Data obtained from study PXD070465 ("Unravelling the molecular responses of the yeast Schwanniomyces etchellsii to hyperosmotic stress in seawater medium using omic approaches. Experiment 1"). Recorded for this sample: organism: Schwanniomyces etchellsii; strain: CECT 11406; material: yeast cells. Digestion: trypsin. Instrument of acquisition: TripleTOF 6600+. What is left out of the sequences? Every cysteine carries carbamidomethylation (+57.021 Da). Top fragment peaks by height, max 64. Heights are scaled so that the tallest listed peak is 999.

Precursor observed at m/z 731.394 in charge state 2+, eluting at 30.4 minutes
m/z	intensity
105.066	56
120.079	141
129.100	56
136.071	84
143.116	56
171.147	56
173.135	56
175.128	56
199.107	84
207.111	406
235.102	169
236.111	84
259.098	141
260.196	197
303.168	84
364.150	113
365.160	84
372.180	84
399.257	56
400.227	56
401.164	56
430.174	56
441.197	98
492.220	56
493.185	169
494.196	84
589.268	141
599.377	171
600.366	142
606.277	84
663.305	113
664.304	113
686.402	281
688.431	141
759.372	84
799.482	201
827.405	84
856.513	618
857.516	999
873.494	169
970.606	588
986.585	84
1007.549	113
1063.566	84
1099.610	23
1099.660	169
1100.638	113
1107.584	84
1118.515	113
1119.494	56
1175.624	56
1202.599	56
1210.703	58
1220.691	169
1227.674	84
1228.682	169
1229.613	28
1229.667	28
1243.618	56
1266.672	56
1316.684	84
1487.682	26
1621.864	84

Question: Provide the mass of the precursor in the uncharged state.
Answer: 1460.773 Da. Working: subtract the proton mass 1.00728 from the m/z, then multiply by 2.

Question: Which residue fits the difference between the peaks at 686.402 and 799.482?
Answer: The residue mass of leucine or isoleucine (L/I) is 113.084, which matches the gap of 113.080.

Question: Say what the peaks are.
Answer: y(2) = 260.196; y(5) = 599.377; y(6) = 686.402; y(7) = 799.482; y(8) = 856.513; y(11) = 1227.674; b(3) = 364.150; b(4) = 493.185; b(5) = 606.277; b(6) = 663.305; b(11) = 1202.599; y(1)-H2O = 129.100; a(2) = 207.111; immonium F = 120.079

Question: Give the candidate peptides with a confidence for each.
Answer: SFEELGLSPELLK, 0.99

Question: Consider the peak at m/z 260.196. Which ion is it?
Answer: Assignment for m/z 260.196: y(2), i.e. the last 2 residues (LK), charge 1+.

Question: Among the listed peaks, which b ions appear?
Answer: b3, b4, b5, b6 and b11.

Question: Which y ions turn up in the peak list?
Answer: y2, y5, y6, y7, y8 and y11.

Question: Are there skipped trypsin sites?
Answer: Missed cleavages: none.